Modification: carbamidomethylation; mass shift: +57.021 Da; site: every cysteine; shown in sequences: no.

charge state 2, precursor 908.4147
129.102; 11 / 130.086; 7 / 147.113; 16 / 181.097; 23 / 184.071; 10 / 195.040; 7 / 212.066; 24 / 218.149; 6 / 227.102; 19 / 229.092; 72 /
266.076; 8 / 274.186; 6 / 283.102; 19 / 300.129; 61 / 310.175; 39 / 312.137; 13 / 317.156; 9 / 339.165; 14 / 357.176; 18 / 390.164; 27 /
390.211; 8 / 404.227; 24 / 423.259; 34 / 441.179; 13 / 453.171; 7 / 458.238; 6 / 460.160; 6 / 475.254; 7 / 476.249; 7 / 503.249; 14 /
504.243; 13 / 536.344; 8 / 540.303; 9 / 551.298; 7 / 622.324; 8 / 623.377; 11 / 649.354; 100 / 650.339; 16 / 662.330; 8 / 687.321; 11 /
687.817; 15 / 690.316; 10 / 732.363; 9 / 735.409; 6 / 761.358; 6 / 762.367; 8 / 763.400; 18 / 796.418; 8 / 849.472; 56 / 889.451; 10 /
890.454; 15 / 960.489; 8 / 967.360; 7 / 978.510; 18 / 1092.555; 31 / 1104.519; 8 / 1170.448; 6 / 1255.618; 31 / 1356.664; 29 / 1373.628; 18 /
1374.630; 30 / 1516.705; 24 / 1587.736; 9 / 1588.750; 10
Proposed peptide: NNACTYNEPESLIYK (very high)
Modifications: only the fixed ones | Calculated mass: 1814.8145 Da | Mass error: +0.2 ppm | Backbone bonds with an ion: 12 of 14 | Protein's organism: Homo sapiens | Measured neutral mass: 1814.815 Da | Stretches of unproven order: P9-E10
Ions assigned: 229.092 = b2; 300.129 = b3; 849.472 = y7; 310.175 = y2; 423.259 = y3; 1255.618 = y10; 1092.555 = y9; 1356.664 = y11; 1516.705 = y12; 212.066 = b2-NH3; 227.102 = int. EP; 283.102 = b3-NH3; 978.510 = y8; 147.113 = y1; 129.102 = y1-H2O; 623.377 = y5; 1588.750 = y13 isotope; 540.303 = int. PESLI; 1587.736 = y13; 536.344 = y4; 130.086 = y1-NH3; 967.360 = b8; 460.160 = b4

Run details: Organism of origin: Homo sapiens. Conditions of this sample: strain: K562; treatment: none (nuclear proteome); extract: nuclear extract, FASP digest; method: label-free, SAX fractionation; fraction: SAX pH 8. Method used for fragmentation: HCD.